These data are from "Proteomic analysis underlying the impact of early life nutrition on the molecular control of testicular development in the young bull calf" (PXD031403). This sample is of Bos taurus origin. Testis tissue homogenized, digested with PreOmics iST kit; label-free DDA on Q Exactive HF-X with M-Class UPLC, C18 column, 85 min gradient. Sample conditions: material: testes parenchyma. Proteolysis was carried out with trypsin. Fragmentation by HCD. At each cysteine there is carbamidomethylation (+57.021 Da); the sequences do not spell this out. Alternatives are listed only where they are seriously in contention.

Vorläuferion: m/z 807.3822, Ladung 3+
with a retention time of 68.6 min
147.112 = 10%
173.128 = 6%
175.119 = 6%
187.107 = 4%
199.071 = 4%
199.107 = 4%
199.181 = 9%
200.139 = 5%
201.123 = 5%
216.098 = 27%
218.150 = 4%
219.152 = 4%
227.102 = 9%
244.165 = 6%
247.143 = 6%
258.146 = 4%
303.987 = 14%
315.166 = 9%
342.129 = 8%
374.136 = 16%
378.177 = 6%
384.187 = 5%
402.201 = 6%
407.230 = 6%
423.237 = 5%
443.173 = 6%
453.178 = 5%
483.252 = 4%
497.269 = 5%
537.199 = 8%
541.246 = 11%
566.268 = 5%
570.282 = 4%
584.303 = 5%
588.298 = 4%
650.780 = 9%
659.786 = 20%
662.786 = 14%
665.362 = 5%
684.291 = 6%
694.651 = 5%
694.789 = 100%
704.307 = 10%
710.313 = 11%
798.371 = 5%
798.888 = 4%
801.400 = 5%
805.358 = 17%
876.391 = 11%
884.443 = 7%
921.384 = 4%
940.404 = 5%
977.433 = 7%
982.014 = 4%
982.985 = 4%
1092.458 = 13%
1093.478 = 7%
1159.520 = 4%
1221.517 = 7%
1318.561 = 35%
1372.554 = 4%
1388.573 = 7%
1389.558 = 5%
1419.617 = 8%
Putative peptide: SQVSLSVSNVTPEDTATYYCAK
P(correct): 0.99
Mods: only the fixed ones
Calculated mass: 2419.1213 Da
Share of listed intensity explained: 48%
Bond coverage: 15 of 21
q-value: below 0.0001
Species: Bos taurus
Precursor neutral mass: 2419.125 Da
Peak identities:
- y1, 147.11
- int(VS), 187.11
- b2-NH3, 199.07
- int(TP), 199.11
- y2-H2O, 200.14
- y2-NH3, 201.12
- b2, 216.10
- y2, 218.15
- int(PE), 227.10
- b3, 315.17
- int(PED), 342.13
- y3, 378.18
- b4-H2O, 384.19
- b4, 402.20
- b5-H2O, 497.27
- y4, 541.25
- b6-H2O, 584.30
- y11-H2O 2+, 650.78
- y11 2+, 659.79
- y5, 704.31
- y12 2+, 710.31
- y6, 805.36
- y7, 876.39
- b9-H2O, 884.44
- y8, 977.43
- y9, 1092.46
- y10, 1221.52
- y11, 1318.56
- y12, 1419.62